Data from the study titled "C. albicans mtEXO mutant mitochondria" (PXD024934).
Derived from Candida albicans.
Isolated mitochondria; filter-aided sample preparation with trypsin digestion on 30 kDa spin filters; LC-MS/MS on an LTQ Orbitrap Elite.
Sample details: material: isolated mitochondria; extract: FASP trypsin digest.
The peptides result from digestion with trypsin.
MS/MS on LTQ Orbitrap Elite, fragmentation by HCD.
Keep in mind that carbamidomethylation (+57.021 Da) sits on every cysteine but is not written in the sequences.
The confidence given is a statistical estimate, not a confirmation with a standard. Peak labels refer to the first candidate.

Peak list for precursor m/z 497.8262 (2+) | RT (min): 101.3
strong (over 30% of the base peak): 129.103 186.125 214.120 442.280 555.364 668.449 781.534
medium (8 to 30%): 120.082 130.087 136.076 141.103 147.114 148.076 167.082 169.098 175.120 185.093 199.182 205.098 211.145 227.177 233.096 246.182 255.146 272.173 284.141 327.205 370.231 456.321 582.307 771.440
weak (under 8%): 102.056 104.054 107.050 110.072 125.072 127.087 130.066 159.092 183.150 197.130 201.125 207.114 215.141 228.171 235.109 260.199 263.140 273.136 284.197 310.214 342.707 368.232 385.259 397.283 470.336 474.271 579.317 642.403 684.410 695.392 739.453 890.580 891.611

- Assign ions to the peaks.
  - y1, 175.120
- LP-CO internal, 183.150
- a2, 186.125
- IL-CO internal, 199.182
- LP internal, 211.145
- b2, 214.120
- IL internal, 227.177
- y2-NH3, 255.146
- y2, 272.173
- LLG internal, 284.197
- b3, 327.205
- y3-NH3, 368.232
- y3, 385.259
- ILLG internal, 397.283
- y4, 442.280
- y5, 555.364
- y6, 668.449
- y7, 781.534

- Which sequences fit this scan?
  NVILLGLPR
Chance of being right: 0.99
Other candidates: n/a

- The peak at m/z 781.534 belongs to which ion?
  m/z 781.534 = y7; the last 7 residues (ILLGLPR), charge 1+.

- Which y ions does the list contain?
  y1, y2, y3, y4, y5, y6 and y7.

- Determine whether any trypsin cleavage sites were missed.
  No missed sites.